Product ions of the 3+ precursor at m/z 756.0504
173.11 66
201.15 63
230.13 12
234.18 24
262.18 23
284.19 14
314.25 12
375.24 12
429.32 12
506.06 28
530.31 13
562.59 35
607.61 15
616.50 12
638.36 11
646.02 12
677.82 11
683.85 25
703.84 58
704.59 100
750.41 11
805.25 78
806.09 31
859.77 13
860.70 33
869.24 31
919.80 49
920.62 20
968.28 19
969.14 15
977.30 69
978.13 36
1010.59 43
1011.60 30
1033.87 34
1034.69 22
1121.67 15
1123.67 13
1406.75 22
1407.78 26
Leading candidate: SLLDTQTTPADIPFKGGSFDR
Assignment confidence: near certain, 99%
Molecular formula: C100H156N26O34; Monoisotopic mass: 2265.1277 Da; Precursor error: +0.7 ppm; Cleavages seen: 10 of 20; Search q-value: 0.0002; Protein match: Sulfatase (Ccel_3207, B8I0U1); Location: 539-559; Taxon: Ruminiclostridium cellulolyticum; Neutral mass: 2265.129 Da; Order not fixed by the main ion series: S1-L2, P9-D11, F14-K15, G16-R21
Fragment matches: {"638.36": "y(6)+", "1010.59": "y(9)+", "1123.67": "y(10)+", "562.59": "y(10)++", "1406.75": "y(13)+", "703.84": "y(13)++", "805.25": "y(15)++", "869.24": "y(16)++", "919.80": "y(17)++", "977.30": "y(18)++", "1033.87": "y(19)++", "201.15": "b(2)+", "314.25": "b(3)+", "429.32": "b(4)+", "530.31": "b(5)+", "677.82": "b(13)++", "968.28": "y(18)-H2O++", "173.11": "a(2)+", "506.06": "y(9)++ or b(10)-H2O++", "860.70": "b(8)+ or y(16)-NH3++", "750.41": "p-H2O+++", "1011.60": "y(9)+ isotope"}

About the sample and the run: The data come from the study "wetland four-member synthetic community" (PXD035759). Conditions of this sample: organism: Ruminiclostridium cellulolyticum + Desulfovibrio vulgaris + Methanospirillum hungatei + Methanosaeta concilii; strain: H10 + Hildenborough + JF-1 + GP6; material: cells (quad-culture cell pellet); medium: modified VM medium with 10 g/L cellulose. Protein digestion was performed with trypsin. MS/MS on LTQ Orbitrap Elite, fragmentation by HCD. Fragment m/z values are accurate only to about 0.5.